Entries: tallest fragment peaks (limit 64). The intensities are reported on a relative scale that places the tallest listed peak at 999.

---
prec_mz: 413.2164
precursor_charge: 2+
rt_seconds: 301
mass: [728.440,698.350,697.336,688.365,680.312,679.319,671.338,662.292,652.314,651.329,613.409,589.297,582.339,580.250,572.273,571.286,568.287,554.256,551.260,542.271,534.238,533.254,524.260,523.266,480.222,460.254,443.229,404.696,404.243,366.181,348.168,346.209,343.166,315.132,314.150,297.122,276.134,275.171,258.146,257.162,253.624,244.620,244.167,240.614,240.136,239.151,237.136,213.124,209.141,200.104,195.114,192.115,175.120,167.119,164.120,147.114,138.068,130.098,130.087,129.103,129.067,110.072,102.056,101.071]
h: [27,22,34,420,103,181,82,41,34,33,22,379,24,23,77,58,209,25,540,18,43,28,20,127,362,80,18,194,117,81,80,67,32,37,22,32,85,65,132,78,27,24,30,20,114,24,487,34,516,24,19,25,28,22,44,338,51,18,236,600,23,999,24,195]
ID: HVENAQK
Conf.: 0.99
Elemental formula: C34H56N12O12; Monoisotopic mass: 824.4141 Da; Share of listed intensity explained: 83%; From protein: O-succinylhomoserine sulfhydrylase (DEACI_1036, A0A8S0VW37); Species: Acididesulfobacillus acetoxydans; Neutral mass: 824.418 Da; Residues the ladder does not order: none
Labelled peaks:
* 101.07 = imm(Q)
* 102.06 = imm(E)
* 110.07 = imm(H)
* 129.10 = y1-H2O
* 130.09 = y1-NH3
* 147.11 = y1
* 200.10 = internal AQ
* 209.14 = a2
* 237.14 = b2
* 240.61 = b4++
* 257.16 = y2-H2O
* 258.15 = y2-NH3
* 275.17 = y2
* 276.13 = b5++
* 297.12 = internal ENA-H2O
* 314.15 = internal NAQ
* 315.13 = internal ENA
* 343.17 = internal VEN
* 346.21 = y3
* 348.17 = b3-H2O
* 366.18 = b3
* 443.23 = y4-NH3
* 460.25 = y4
* 480.22 = b4
* 523.27 = a5
* 533.25 = b5-H2O
* 534.24 = b5-NH3
* 551.26 = b5
* 571.29 = y5-H2O
* 572.27 = y5-NH3
* 589.30 = y5
* 662.29 = b6-NH3
* 671.34 = y6-NH3
* 679.32 = b6
* 688.37 = y6

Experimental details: Biological source: Acididesulfobacillus acetoxydans. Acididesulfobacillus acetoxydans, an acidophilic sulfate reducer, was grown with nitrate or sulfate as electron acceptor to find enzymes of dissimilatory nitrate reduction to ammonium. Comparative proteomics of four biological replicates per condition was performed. Conditions of this sample: strain: DSM 29876; material: cells; medium: anoxic basal medium with glycerol and yeast extract; time: mid-exponential phase; treatment: sulfate as electron acceptor (20 mM sulfate). The digesting enzyme was trypsin. These are HCD spectra acquired on Orbitrap Exploris 480.